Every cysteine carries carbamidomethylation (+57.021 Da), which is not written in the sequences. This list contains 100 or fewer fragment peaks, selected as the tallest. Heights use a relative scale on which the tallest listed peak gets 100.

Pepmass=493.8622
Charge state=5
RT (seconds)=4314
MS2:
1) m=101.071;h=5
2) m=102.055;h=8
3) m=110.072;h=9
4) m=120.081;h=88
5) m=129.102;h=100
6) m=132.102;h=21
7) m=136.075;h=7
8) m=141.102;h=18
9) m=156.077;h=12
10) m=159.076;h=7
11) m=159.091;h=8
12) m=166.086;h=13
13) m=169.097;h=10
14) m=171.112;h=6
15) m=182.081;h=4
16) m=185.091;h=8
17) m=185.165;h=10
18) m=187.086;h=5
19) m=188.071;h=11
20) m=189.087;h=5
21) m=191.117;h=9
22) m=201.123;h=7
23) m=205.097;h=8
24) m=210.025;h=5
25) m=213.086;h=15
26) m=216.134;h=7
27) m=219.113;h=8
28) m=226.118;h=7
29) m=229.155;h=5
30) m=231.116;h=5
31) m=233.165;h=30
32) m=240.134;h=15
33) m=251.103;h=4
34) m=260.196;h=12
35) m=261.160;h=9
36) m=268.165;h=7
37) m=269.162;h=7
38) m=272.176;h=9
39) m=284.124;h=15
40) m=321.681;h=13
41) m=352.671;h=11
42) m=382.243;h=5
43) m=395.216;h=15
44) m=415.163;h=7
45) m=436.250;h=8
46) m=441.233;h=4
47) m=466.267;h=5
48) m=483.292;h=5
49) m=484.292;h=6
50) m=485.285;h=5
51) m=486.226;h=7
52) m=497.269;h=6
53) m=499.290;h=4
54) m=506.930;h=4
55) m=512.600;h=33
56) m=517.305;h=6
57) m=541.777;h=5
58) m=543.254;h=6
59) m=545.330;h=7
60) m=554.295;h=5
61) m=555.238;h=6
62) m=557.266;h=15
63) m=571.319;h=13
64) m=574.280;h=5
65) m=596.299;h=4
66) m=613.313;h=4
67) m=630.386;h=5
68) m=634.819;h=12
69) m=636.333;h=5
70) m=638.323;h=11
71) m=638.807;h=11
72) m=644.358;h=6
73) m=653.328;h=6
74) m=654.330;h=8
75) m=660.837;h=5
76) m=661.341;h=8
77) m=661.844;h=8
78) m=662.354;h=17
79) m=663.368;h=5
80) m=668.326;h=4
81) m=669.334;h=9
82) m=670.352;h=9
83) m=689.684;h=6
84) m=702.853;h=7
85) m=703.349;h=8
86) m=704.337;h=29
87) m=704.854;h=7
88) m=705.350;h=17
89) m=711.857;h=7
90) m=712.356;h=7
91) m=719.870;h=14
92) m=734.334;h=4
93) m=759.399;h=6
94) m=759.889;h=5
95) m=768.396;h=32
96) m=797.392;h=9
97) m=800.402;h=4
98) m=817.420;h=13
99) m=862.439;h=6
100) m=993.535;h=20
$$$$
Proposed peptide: IFANKQDLPDAMKPHEIQEKL 99%
Elemental formula: C110H177N29O33S
Calculated monoisotopic mass: 2464.2784 Da
Precursor mass error: -1.5 ppm
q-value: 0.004
Protein's organism: Homo sapiens
Precursor neutral mass: 2464.275 Da
Residues whose order the peaks leave open: I1-F2, A3-D7, A11-K13, P14-E16, I17-E19
Ions assigned: {"imm Q": 101.071, "imm E": 102.055, "imm H": 110.072, "imm F": 120.081, "y(1)": 132.102, "a(2)": 233.165, "y(2)": 260.196, "b(2)": 261.160, "int PDA": 284.124, "int PDAM": 415.163, "int NKQD": 486.226, "y(8)^2": 497.269, "y(4)-H2O": 499.290, "y(13)^3": 512.600, "y(5)": 630.386, "y(11)^2": 662.354, "y(12)^2": 719.870, "y(13)-H2O^2": 759.399, "y(13)-NH3^2": 759.889, "y(13)^2": 768.396, "b(7)": 817.420, "y(8)": 993.535}

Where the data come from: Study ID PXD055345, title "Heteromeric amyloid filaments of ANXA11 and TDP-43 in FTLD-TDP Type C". Species sampled: Homo sapiens. The sample: material: prefrontal cortex, sarkosyl-insoluble filament extract; clinical group: FTLD-TDP type C; extract: sarkosyl-insoluble, chymotrypsin digest; fraction: 1. The proteins had been digested by chymotrypsin. Setup: Q Exactive Plus, HCD.